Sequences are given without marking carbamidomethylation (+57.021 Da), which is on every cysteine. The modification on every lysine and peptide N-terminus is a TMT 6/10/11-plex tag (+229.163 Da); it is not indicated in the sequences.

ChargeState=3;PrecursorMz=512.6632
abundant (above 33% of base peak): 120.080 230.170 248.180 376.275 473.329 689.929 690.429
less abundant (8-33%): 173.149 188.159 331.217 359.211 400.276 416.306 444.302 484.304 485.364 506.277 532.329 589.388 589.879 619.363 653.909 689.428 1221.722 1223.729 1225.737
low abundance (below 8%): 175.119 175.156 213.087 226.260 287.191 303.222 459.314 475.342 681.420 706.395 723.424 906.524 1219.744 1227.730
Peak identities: 120.08 [imm(F)], 230.17 [intact tag], 331.22 [a1+], 359.21 [b1+], 376.28 [y1+], 459.31 [y4++], 473.33 [y2+], 506.28 [b2+], 532.33 [b5++], 589.39 [y6++], 619.36 [b3+], 706.40 [b4+]
Sequence: EFLSKPK
Confidence: 99%
Modified residues: only the fixed ones; Mass error: -0.9 ppm; Matched intensity: 39%; Bond coverage: 6 of 6; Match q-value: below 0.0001; Precursor neutral mass: 1534.968 Da; Residues the ladder does not order: none

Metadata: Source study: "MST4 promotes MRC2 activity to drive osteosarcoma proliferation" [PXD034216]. Origin (species): Homo sapiens. Experimental condition: strain: SaOS-2; material: osteosarcoma cells; tmt mix: MST4 overexpression and empty vector control, three replicates each. The peptides come from proteins digested with trypsin. MS/MS on Orbitrap Fusion, fragmentation by HCD.